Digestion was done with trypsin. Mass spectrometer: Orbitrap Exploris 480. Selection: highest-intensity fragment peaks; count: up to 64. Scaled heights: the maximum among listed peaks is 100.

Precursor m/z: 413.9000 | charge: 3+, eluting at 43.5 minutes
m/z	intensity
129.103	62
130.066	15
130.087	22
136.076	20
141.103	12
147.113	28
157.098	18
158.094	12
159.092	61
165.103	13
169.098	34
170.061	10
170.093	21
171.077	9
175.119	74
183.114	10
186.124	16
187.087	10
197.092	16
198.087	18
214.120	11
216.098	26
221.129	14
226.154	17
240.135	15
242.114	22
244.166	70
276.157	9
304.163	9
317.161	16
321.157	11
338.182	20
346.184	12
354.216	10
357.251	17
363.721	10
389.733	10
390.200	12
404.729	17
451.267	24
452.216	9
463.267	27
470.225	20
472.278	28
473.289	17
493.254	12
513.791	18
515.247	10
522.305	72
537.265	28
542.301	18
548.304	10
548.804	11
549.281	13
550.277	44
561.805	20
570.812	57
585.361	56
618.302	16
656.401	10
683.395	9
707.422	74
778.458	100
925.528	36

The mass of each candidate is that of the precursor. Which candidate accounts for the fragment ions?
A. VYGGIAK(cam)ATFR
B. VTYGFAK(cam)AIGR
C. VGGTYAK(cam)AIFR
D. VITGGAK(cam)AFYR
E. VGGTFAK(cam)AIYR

E
b and y ions with a match: 2 for A, 2 for B, 8 for C, 3 for D and 15 for E.

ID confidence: 0.90
Labelled peaks: {"a2": 129.103, "imm Y": 136.076, "b2": 157.098, "y1-NH3": 158.094, "y1": 175.119, "a3": 186.124, "int. GGT-H2O": 198.087, "b3": 214.120, "int. GGT": 216.098, "y2-NH3": 321.157, "y2": 338.182, "y5^2+": 354.216, "y6^2+": 389.733, "y3": 451.267, "y7^2+": 463.267, "y8^2+": 513.791, "y4": 522.305, "y9^2+": 542.301, "y10-H2O^2+": 561.805, "y10^2+": 570.812, "y5": 707.422, "y6": 778.458, "y7": 925.528}